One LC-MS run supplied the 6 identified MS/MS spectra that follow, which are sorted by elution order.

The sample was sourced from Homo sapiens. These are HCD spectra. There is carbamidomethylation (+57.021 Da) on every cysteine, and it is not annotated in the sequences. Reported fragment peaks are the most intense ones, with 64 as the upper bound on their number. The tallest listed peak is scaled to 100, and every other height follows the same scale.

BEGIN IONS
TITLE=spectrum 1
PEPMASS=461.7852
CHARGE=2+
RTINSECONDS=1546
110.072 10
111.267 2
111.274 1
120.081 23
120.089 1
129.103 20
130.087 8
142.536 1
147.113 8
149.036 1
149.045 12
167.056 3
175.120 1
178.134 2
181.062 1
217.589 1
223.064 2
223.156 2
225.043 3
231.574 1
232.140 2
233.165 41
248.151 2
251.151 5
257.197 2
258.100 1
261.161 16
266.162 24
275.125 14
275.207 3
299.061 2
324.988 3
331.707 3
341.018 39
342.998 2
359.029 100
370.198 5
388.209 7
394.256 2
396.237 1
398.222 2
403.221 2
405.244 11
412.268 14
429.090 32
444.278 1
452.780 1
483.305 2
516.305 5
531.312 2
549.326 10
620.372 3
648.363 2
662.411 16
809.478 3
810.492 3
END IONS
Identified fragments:
147.113  y1 +K
275.207  y2 +K
412.268  y3 +H
549.326  y4 +H
662.411  y5 +L
331.707  y5^2
809.478  y6 +F
405.244  y6^2
261.161  b2 +LF
648.363  b5 +LHH
129.103  y1-H2O
130.087  y1-NH3
257.197  y2-H2O
394.256  y3-H2O
531.312  y4-H2O
233.165  a2
620.372  a5
452.780  parent-H2O^2
388.209  int(LHH)
398.222  int(FLH)
403.221  int(HHK)
516.305  int(LHHK)
110.072  immonium H
120.081  immonium F
Best match: LFLHHKK
Confidence in the match: secure, 99%

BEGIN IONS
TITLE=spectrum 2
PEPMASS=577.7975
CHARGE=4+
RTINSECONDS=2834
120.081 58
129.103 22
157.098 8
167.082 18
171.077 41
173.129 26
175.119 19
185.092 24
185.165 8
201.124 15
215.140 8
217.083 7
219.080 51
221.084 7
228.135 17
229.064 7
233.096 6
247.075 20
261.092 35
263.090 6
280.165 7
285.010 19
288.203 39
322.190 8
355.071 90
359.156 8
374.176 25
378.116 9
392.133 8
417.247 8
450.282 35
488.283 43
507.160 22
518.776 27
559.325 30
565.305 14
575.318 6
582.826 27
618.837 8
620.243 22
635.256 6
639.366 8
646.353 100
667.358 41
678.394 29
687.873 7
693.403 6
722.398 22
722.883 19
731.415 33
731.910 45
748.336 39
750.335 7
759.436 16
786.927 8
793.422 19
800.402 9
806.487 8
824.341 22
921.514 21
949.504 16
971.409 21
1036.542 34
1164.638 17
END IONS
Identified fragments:
175.119  y1 +R
322.190  y2 +F
450.282  y3 +K
565.305  y4 +D
678.394  y5 +L
793.422  y6 +D
949.504  y8 +GV
1036.542  y9 +S
518.776  y9^2
575.318  y10^2 +I
618.837  y11^2 +S
667.358  y12^2 +P
635.256  b5
748.336  b6 +L
722.883  y13-NH3^2
359.156  int(SGVD)
374.176  int(MEL)
378.116  int(DMM)
392.133  int(MME)
507.160  int(DMME)
120.081  immonium F
Best match: KDMMELVQPSISGVDLDKFR
Confidence in the match: secure, 99%

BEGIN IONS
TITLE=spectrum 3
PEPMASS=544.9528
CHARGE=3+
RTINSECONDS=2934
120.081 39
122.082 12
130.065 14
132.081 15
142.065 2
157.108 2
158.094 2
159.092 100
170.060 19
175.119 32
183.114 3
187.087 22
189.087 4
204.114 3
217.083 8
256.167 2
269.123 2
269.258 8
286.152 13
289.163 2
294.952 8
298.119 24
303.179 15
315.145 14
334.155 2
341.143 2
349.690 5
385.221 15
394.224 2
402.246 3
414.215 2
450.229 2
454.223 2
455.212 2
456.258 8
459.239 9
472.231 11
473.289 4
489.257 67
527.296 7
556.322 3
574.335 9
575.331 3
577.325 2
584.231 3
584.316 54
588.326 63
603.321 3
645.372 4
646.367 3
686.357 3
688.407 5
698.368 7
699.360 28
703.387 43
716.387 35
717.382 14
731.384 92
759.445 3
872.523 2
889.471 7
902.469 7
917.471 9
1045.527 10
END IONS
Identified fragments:
175.119  y1 +R
303.179  y2 +Q
489.257  y3 +W
588.326  y4 +V
716.387  y5 +Q
902.469  y6 +W
385.221  b3 +RLD
456.258  b4 +A
527.296  b5 +A
584.316  b6 +G
731.384  b7 +F
917.471  b8 +W
459.239  b8^2
1045.527  b9 +Q
157.108  y1-H2O
158.094  y1-NH3
286.152  y2-NH3
472.231  y3-NH3
699.360  y5-NH3
450.229  b8-H2O^2
556.322  a6
703.387  a7
889.471  a8
315.145  int(WQ)
334.155  int(FW)
414.215  int(WQV)
120.081  immonium F
159.092  immonium W
Best match: RLDAAGFWQVWQR
Confidence in the match: secure, 99%

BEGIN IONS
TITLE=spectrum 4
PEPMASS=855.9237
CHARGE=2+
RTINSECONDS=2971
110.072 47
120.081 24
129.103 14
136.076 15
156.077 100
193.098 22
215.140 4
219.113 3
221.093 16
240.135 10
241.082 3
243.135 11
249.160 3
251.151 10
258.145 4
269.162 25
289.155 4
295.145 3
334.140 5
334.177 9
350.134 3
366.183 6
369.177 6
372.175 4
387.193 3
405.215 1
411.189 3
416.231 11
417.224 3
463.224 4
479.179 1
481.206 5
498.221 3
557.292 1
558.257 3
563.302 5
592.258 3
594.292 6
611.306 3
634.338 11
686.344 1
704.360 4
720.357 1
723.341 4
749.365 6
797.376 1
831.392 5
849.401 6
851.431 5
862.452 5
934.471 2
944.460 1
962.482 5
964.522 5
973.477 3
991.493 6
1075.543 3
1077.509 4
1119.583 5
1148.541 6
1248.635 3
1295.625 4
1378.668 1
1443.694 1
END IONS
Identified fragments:
156.077  y1 +H
269.162  y2 +L
416.231  y3 +F
563.302  y4 +F
634.338  y5 +A
749.365  y6 +D
862.452  y7 +L
991.493  y8 +E
1119.583  y9 +K
1248.635  y10 +E
221.093  b2 +GY
334.177  b3 +I
463.224  b4 +E
592.258  b5 +E
720.357  b6 +K
849.401  b7 +E
962.482  b8 +L
1077.509  b9 +D
1148.541  b10 +A
1295.625  b11 +F
251.151  y2-H2O
973.477  y8-H2O
831.392  b7-H2O
944.460  b8-H2O
193.098  a2
215.140  int(IE-CO)
219.113  int(AF)
240.135  int(EK-H2O)
243.135  int(IE)
258.145  int(EK)
295.145  int(FF)
334.140  int(DAF)
366.183  int(AFF)
372.175  int(IEE)
481.206  int(DAFF)
110.072  immonium H
120.081  immonium F
136.076  immonium Y
Best match: GYIEEKELDAFFLH
Confidence in the match: secure, 99%

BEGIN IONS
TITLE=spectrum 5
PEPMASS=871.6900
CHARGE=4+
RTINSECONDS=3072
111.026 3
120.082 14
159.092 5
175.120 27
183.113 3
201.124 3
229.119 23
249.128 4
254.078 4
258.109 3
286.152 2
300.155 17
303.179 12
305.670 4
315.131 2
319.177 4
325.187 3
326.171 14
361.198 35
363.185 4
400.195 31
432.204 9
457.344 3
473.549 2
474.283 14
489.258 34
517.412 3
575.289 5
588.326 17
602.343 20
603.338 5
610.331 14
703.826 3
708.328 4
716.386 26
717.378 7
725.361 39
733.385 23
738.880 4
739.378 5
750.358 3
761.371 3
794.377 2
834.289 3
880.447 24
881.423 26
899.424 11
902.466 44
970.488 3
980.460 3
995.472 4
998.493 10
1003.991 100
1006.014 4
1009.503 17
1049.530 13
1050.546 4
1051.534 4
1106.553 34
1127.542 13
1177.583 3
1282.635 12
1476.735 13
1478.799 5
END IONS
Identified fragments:
175.120  y1 +R
361.198  y2 +W
474.283  y3 +I
602.343  y4 +Q
733.385  y5 +M
880.447  y6 +F
1009.503  y7 +E
1282.635  y10 +SSV
1003.991  y16^2
201.124  b2 +LS
739.378  b12^2
1177.583  y9-H2O
995.472  y16-NH3^2
183.113  b2-H2O
325.187  int(NPL)
326.171  int(PLD)
400.195  int(REN)
120.082  immonium F
159.092  immonium W
Best match: LSEDENFLLLFRRENPLDSSVEFMQIWR
Confidence in the match: probable, 90%

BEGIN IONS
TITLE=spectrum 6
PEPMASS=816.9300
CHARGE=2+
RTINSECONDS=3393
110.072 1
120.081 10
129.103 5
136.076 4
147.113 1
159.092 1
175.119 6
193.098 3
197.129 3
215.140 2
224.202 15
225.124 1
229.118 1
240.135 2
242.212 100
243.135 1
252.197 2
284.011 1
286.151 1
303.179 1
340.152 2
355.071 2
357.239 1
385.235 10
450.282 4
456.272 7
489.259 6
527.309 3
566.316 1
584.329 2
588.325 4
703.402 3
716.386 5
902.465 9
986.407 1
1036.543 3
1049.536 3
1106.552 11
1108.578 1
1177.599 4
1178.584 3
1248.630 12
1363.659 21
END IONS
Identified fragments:
175.119  y1 +R
303.179  y2 +Q
489.259  y3 +W
588.325  y4 +V
716.386  y5 +Q
902.465  y6 +W
1049.536  y7 +F
1106.552  y8 +G
1177.599  y9 +A
1248.630  y10 +A
1363.659  y11 +D
286.151  y2-NH3
120.081  immonium F
159.092  immonium W
Best match: RLDAAGFWQVWQR
Confidence in the match: probable, 90%